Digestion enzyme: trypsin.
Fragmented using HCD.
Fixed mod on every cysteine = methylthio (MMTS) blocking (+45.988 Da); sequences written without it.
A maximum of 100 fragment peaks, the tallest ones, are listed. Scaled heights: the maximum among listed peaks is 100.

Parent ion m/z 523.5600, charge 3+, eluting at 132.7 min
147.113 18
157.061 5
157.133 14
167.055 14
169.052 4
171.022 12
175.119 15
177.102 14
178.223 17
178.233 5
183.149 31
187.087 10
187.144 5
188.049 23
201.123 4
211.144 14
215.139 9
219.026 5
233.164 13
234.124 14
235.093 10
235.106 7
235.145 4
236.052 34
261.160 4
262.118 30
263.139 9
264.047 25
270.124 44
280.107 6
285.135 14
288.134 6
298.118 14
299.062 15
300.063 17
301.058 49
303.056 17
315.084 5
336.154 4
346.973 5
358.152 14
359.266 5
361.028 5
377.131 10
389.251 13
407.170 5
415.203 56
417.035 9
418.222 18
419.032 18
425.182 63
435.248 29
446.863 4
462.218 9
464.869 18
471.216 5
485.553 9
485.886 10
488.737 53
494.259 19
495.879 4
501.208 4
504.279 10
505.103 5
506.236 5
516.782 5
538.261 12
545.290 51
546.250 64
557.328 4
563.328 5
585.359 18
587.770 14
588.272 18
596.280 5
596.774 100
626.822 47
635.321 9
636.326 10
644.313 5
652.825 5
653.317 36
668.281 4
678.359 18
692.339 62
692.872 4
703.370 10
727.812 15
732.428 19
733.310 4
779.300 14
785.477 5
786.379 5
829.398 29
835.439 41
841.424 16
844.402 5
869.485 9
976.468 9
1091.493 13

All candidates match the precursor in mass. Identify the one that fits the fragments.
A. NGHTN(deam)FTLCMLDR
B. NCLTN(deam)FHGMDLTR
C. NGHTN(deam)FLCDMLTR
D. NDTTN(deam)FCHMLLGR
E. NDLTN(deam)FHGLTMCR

Answer: B (NCLTN(deam)FHGMDLTR).

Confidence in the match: very strong, 99%
Peak assignments: 175.119 [y1], 236.052 [a2], 264.047 [b2], 377.131 [b3], 389.251 [y3], 415.203 [y7²⁺], 488.737 [y8²⁺], 501.208 [TN(deam)FH internal], 504.279 [y4], 546.250 [y9²⁺], 587.770 [y10-H2O²⁺], 588.272 [y10-H2O²⁺ iso1], 596.774 [y10²⁺], 635.321 [y5], 644.313 [y11-H2O²⁺], 653.317 [y11²⁺], 692.339 [y6], 727.812 [y12²⁺], 829.398 [y7], 976.468 [y8], 1091.493 [y9]